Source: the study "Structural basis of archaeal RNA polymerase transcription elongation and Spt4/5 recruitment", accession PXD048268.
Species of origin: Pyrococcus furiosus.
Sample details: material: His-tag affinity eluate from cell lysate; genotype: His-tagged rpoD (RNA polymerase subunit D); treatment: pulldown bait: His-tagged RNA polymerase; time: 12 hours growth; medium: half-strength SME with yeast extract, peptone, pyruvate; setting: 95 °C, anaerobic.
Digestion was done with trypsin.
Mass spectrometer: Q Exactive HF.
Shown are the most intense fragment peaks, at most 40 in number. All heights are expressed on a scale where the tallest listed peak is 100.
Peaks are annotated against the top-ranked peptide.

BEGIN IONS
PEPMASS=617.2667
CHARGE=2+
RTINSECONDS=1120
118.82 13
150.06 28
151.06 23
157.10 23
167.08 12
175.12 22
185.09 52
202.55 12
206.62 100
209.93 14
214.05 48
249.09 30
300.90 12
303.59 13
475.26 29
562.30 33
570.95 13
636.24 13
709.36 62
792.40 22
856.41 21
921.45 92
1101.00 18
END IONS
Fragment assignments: y8-CH4SO (921.45) | y6 (709.36) | b2-CH4SO (185.09) | y5 (562.30) | b2 (249.09) | y4 (475.26) | y1 (175.12) | y7-CH4SO (792.40) | y7 (856.41)
Peptide: TM(ox)EM(ox)FSSNVR, 99%
Modifications: oxidation on M2 and oxidation on M4
Chemical formula: C49H80N14O19S2
Monoisotopic mass: 1232.5166 Da
Matched intensity: 51%
Source protein: Replication factor C small subunit (rfcS, Q8U4J3)
Organism: Pyrococcus furiosus
Neutral mass: 1232.519 Da
Residues the ladder does not order: T1-M2, S7-V9